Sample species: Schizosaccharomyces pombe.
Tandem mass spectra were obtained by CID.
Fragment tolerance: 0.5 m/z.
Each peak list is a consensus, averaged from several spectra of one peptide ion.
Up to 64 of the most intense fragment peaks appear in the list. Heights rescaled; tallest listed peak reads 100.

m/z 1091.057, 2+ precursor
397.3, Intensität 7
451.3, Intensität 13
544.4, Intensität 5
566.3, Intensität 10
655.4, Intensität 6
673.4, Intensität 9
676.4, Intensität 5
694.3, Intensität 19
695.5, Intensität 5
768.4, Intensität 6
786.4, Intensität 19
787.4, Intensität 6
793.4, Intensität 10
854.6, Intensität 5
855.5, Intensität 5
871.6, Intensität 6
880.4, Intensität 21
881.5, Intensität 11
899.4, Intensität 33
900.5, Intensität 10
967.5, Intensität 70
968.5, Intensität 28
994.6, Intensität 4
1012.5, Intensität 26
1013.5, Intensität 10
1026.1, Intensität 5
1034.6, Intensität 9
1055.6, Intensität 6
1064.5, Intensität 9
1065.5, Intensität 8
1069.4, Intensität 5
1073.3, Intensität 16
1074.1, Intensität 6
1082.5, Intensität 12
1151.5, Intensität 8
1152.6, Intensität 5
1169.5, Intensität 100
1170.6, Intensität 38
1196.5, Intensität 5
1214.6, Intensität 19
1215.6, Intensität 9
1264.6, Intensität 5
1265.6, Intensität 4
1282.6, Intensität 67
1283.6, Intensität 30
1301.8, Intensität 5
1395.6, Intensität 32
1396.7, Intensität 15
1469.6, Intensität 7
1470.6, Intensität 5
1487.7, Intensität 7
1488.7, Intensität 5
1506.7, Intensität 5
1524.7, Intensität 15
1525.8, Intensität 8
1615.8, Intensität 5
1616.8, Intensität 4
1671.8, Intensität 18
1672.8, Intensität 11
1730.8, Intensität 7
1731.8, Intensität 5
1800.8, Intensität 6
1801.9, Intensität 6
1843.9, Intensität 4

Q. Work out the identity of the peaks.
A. y3 +LYR = 451.3, y4 +D = 566.3, y5 +Q = 694.3, y6 +V = 793.4, y7 +S = 880.4, y8 +S = 967.5, y9 +D = 1082.5, y10 +S = 1169.5, y11 +I = 1282.6, y12 +I = 1395.6, y13 +E = 1524.7, y14 +F = 1671.8, y15 +E = 1800.8, y18^2 +PGL = 1034.6, b7 = 786.4, b8 +I = 899.4, b9 +I = 1012.5, b11 +SD = 1214.6, b12 +S = 1301.8, b14 +SV = 1487.7, b15 +Q = 1615.8, b16 +D = 1730.8, b17 +L = 1843.9, y5-18 = 676.4, y9-18 = 1064.5, y10-18 = 1151.5, y11-18 = 1264.6, y13-18 = 1506.7, b7-18 = 768.4, b9-18 = 994.6, b11-18 = 1196.5, b14-18 = 1469.6, a8 = 871.6, b7 M+1 = 787.4, b8 M+1 = 900.5, y8 M+1 = 968.5, b9 M+1 = 1013.5, y10-18 M+1 = 1152.6, y10 M+1 = 1170.6, b11 M+1 = 1215.6, y11 M+1 = 1283.6, y12 M+1 = 1396.7, b14-18 M+1 = 1470.6, b14 M+1 = 1488.7, y13 M+1 = 1525.8, b15 M+1 = 1616.8, y14 M+1 = 1672.8, b16 M+1 = 1731.8, y15 M+1 = 1801.9

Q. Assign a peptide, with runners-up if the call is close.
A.
* LPGLEFEIISDSSVQDLYR	99%

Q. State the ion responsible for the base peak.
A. Identity of m/z 1169.5: y10 - the last 10 residues (SDSSVQDLYR), charge 1+.

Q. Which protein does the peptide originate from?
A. Nucleolar protein 58 (nop58, Q9P7S7), residues 100 to 118.